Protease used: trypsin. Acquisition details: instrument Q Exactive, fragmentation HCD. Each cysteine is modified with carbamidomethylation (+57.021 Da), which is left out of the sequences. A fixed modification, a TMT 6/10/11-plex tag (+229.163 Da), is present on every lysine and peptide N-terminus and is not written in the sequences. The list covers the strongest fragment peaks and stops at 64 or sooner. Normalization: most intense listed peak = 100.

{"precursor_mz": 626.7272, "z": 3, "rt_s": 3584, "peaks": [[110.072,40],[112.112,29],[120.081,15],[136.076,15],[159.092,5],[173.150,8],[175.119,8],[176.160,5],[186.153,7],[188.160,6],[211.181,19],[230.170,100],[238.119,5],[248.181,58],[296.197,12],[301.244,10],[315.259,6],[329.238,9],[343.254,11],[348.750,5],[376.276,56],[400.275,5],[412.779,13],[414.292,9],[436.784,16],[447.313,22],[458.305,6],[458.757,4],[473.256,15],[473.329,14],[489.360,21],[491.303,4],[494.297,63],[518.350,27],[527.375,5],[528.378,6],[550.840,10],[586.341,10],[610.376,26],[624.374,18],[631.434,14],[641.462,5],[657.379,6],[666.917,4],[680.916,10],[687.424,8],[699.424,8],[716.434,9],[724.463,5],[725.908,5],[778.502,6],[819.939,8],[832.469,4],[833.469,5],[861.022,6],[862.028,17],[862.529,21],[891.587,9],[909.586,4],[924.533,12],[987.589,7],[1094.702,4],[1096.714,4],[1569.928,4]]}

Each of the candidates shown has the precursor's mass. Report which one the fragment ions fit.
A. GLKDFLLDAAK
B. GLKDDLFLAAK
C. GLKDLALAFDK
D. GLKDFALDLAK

The answer is B. b and y ions matched to peaks: 7 for A, 14 for B, 4 for C and 5 for D.

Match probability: 0.98
What each peak is: {"120.081": "Imm-F", "230.170": "tag ion", "376.276": "y(1)", "400.275": "b(2)", "436.784": "b(4)++", "447.313": "y(2)", "494.297": "b(5)++", "518.350": "y(3)", "550.840": "b(6)++", "624.374": "b(7)++", "631.434": "y(4)", "680.916": "b(8)++", "716.434": "b(9)++", "778.502": "y(5)", "891.587": "y(6)", "987.589": "b(5)"}